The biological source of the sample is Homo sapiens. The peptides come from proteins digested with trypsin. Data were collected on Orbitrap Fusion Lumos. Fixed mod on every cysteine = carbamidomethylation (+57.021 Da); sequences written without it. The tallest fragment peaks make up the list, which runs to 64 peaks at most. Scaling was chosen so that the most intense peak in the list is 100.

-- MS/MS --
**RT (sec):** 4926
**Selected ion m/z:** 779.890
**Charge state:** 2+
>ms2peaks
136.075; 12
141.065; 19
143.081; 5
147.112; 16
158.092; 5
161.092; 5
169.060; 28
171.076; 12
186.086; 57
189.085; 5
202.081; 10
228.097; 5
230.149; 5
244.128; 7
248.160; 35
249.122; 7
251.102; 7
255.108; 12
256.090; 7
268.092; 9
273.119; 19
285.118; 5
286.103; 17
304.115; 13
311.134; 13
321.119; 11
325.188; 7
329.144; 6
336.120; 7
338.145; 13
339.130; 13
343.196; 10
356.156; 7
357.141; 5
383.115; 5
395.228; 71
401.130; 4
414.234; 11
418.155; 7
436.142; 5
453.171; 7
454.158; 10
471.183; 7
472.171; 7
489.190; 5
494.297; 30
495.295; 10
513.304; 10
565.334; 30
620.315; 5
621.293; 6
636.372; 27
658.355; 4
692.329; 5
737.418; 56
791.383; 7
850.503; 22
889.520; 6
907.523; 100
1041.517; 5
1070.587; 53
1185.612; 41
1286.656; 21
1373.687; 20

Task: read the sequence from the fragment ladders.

The precursor, m/z 779.890 with charge state 2+, has neutral mass 1557.765 Da.

y series, read from the C-terminus, beginning at water plus a proton (19.018):
y1 147.112: +128.094 = K
y2 248.160: +101.048 = T
y3 395.228: +147.068 = F
y4 494.297: +99.069 = V
y5 565.334: +71.037 = A
y6 636.372: +71.038 = A
y7 737.418: +101.046 = T
y8 850.503: +113.085 = L/I
y9 907.523: +57.020 = G
y10 1070.587: +163.064 = Y
y11 1185.612: +115.025 = D
y12 1286.656: +101.044 = T
y13 1373.687: +87.031 = S
Gap between the last y ion and the whole peptide (MH+): 185.09 = possibly A + N, or G + Q (order not shown)

b series from the N-terminal end, starting value H+ (1.007):
b2 186.086: +185.079 = possibly A + N, or G + Q (order not shown)
b3 273.119: +87.033 = S
b5 489.190: +216.071 = possibly D + T, or E + S (order not shown)

What the steps support is <gap 185.079>STDYGLTAAVFTK; they leave the rest open. I and L are not distinguished.

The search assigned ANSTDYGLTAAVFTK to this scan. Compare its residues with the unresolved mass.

AN weighs 185.080, for the gap of 185.079.
The peptide's calculated mass is 1557.767 Da.

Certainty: 99%
Annotation: 136.075 -> Imm-Y; 143.081 -> int(AA); 147.112 -> y1; 158.092 -> a2; 161.092 -> int(ST-CO); 169.060 -> b2-NH3; 171.076 -> int(ST-H2O); 186.086 -> b2; 189.085 -> int(ST); 202.081 -> int(NS); 230.149 -> y2-H2O; 244.128 -> int(TAA); 248.160 -> y2; 249.122 -> int(FT); 255.108 -> b3-H2O; 256.090 -> b3-NH3; 273.119 -> b3; 286.103 -> int(STD-H2O); 304.115 -> int(STD); 336.120 -> int(DYG); 343.196 -> int(GLTA); 356.156 -> b4-H2O; 357.141 -> b4-NH3; 395.228 -> y3; 418.155 -> int(NSTD); 471.183 -> b5-H2O; 472.171 -> b5-NH3; 489.190 -> b5; 494.297 -> y4; 565.334 -> y5; 636.372 -> y6; 737.418 -> y7; 850.503 -> y8; 889.520 -> y9-H2O; 907.523 -> y9; 1070.587 -> y10; 1185.612 -> y11; 1286.656 -> y12; 1373.687 -> y13